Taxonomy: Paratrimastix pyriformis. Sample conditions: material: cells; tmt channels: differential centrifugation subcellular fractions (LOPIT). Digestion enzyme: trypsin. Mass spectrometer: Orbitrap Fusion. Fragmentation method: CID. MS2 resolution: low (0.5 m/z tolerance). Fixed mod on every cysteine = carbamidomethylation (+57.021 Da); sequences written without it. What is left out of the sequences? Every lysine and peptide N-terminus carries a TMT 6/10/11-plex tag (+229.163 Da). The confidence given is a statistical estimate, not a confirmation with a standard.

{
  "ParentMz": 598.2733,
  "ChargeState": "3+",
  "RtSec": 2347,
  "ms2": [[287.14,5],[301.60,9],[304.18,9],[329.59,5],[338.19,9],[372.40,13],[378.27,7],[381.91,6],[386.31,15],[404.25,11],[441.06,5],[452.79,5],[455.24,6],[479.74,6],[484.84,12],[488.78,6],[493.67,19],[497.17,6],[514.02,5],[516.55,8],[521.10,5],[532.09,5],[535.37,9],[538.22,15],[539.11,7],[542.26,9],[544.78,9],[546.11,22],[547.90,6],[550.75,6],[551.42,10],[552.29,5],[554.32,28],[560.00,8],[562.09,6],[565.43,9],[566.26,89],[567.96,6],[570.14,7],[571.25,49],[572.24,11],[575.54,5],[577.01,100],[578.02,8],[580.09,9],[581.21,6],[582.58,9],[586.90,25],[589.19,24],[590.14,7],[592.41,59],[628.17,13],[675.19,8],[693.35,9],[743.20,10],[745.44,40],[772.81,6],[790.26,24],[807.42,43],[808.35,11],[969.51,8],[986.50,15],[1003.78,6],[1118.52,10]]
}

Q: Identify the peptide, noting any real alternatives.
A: GVCM(ox)NPVDHPHGGGN
Estimated confidence: firm

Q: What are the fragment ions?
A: 304.18 y4+, 338.19 y7++, 386.31 b2+, 441.06 y5+, 484.84 y10-H2O++, 516.55 b12+++, 535.37 b13+++, 538.22 y6+, 539.11 y6+ isotope, 546.11 b3+, 560.00 b8++, 592.41 parent-H2O+++, 628.17 b9++, 693.35 b4+, 745.44 b11++, 790.26 y8+, 807.42 b5+, 808.35 b5+ isotope, 986.50 y10+, 1118.52 b8+

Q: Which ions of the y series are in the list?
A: y4, y5, y6, y7, y8 and y10.

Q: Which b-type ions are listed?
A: b2, b3, b4, b5, b8, b9, b11, b12 and b13.

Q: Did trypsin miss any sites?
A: It has none.

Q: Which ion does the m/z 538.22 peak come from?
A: m/z: 538.22 | Ion: y6+ | Description: the last 6 residues (PHGGGN), charge 1+